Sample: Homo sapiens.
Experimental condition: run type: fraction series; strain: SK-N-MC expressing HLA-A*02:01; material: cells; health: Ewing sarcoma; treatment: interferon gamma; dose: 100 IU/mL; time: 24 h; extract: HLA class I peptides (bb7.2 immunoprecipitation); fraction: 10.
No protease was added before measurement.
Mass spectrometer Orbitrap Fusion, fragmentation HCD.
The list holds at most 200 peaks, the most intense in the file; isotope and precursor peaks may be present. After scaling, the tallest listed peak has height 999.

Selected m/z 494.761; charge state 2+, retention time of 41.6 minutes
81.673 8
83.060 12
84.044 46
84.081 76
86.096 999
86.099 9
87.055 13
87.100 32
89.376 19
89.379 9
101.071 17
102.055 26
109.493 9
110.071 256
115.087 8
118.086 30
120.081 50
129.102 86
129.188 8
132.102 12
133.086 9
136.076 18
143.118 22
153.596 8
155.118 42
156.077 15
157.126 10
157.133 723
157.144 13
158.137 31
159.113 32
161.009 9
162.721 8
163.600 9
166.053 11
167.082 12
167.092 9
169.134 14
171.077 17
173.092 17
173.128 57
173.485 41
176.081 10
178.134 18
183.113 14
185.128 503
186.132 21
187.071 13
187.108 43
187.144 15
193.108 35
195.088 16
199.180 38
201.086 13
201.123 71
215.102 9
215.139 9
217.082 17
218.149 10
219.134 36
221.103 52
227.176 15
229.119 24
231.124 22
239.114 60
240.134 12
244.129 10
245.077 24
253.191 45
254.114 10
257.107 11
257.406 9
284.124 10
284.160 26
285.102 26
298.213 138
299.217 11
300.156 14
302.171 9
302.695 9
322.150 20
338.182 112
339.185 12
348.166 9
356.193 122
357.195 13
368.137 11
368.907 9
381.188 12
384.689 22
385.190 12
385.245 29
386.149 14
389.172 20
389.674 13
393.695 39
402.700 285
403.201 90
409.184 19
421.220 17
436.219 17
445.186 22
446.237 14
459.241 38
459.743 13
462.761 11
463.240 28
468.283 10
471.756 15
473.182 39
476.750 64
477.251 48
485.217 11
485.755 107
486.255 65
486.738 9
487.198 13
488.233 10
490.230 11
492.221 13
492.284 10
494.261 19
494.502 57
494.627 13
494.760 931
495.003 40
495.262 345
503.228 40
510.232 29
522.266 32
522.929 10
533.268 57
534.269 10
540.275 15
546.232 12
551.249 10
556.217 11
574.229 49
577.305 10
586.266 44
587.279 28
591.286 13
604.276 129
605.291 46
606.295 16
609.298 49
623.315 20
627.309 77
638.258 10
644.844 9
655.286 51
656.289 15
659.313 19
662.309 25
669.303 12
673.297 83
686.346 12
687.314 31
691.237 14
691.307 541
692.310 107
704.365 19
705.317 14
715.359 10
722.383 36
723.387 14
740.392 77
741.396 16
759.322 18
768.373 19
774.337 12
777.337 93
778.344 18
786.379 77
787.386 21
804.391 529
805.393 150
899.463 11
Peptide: ALLSTM(ox)HTV
Assignment confidence: 99%
PTMs: oxidation on M6; Theoretical neutral mass: 987.5059 Da; Species: Homo sapiens
Peak labels: 86.096 imm. L/I, 87.100 imm. L/I iso1, 110.071 imm. H, 118.086 y1, 157.133 a2, 158.137 a2 iso1, 185.128 b2, 186.132 b2 iso1, 199.180 int. LL-28, 201.123 y2-18, 219.134 y2, 221.103 int. HT-18, 227.176 int. LL, 239.114 int. HT, 257.107 int. M(ox)H-28, 284.160 int. LST-18, 285.102 int. M(ox)H, 298.213 b3, 299.217 b3 iso1, 302.171 int. LST, 338.182 y3-18, 339.185 y3-18 iso1, 356.193 y3, 357.195 y3 iso1, 368.137 int. TM(ox)H-18, 385.245 b4, 386.149 int. TM(ox)H, 393.695 y7-18^2, 402.700 y7^2, 403.201 y7^2 iso1, 436.219 b8^2, 459.241 y8^2, 459.743 y8^2 iso1, 462.761 prec-64^2, 468.283 b5-18, 473.182 int. STM(ox)H, 485.217 y4-18, 485.755 prec-18^2, 486.255 prec-18^2 iso1, 487.198 int. TM(ox)HT, 494.760 prec^2, 495.262 prec^2 iso1, 503.228 y4, 540.275 y5-64, 586.266 y5-18, 604.276 y5, 627.309 y6-64, 673.297 y6-18, 691.307 y6, 692.310 y6 iso1, 740.392 y7-64, 741.396 y7-64 iso1, 786.379 y7-18, 787.386 y7-18 iso1, 804.391 y7, 805.393 y7 iso1, 899.463 y8-18